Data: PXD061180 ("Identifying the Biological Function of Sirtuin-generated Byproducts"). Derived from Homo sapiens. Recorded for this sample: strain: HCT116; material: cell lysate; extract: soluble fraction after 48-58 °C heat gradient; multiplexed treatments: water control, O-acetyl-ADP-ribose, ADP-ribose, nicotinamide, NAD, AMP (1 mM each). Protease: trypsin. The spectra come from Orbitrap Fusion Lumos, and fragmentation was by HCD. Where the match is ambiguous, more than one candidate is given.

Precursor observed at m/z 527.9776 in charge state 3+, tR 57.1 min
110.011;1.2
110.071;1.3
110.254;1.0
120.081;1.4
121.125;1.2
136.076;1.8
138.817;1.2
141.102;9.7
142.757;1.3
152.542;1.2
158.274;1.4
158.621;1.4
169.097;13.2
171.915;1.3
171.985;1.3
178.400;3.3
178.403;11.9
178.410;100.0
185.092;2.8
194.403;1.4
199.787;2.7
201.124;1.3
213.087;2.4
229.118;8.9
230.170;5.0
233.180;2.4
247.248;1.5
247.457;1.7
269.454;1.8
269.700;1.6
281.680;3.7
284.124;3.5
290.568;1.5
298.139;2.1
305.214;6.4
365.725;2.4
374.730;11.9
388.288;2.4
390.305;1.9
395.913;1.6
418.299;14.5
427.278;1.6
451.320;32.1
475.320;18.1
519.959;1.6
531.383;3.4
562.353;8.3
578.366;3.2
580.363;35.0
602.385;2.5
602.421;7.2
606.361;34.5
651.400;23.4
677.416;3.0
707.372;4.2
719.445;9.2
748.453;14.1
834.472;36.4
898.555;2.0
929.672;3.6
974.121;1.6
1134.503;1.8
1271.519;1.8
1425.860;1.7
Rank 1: [+304.2071]-LGMLDPAEK[+304.2071] (99%)
Mods: a TMTpro tag on the N-terminus and a TMTpro tag on K9 | Calculated monoisotopic mass: 1580.9093 Da | Bonds covered: 8 of 8 | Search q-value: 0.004 | Neutral mass: 1580.911 Da | Peptide ends: one end was not made by the enzyme
Peaks accounted for:
110.011;1.2 ?
110.071;1.3 ?
110.254;1.0 ?
120.081;1.4 ?
121.125;1.2 ?
136.076;1.8 ?
138.817;1.2 ?
141.102;9.7 int. PA-CO
142.757;1.3 ?
152.542;1.2 ?
158.274;1.4 ?
158.621;1.4 ?
169.097;13.2 int. PA
171.915;1.3 ?
171.985;1.3 ?
178.400;3.3 ?
178.403;11.9 ?
178.410;100.0 ?
185.092;2.8 int. DP-CO
194.403;1.4 ?
199.787;2.7 ?
201.124;1.3 int. LD-CO
213.087;2.4 int. DP
229.118;8.9 int. LD
230.170;5.0 ?
233.180;2.4 ?
247.248;1.5 ?
247.457;1.7 ?
269.454;1.8 ?
269.700;1.6 ?
281.680;3.7 y2-H2O^2
284.124;3.5 int. DPA
290.568;1.5 ?
298.139;2.1 int. PAE
305.214;6.4 whole tag
365.725;2.4 y4-H2O^2
374.730;11.9 y4^2
388.288;2.4 ?
390.305;1.9 a1
395.913;1.6 ?
418.299;14.5 b1
427.278;1.6 ?
451.320;32.1 y1
475.320;18.1 b2
519.959;1.6 ?
531.383;3.4 ?
562.353;8.3 y2-H2O
578.366;3.2 a3
580.363;35.0 y2
602.385;2.5 ?
602.421;7.2 ?
606.361;34.5 b3
651.400;23.4 y3
677.416;3.0 ?
707.372;4.2 ?
719.445;9.2 b4
748.453;14.1 y4
834.472;36.4 b5
898.555;2.0 ?
929.672;3.6 ?
974.121;1.6 ?
1134.503;1.8 ?
1271.519;1.8 ?
1425.860;1.7 ?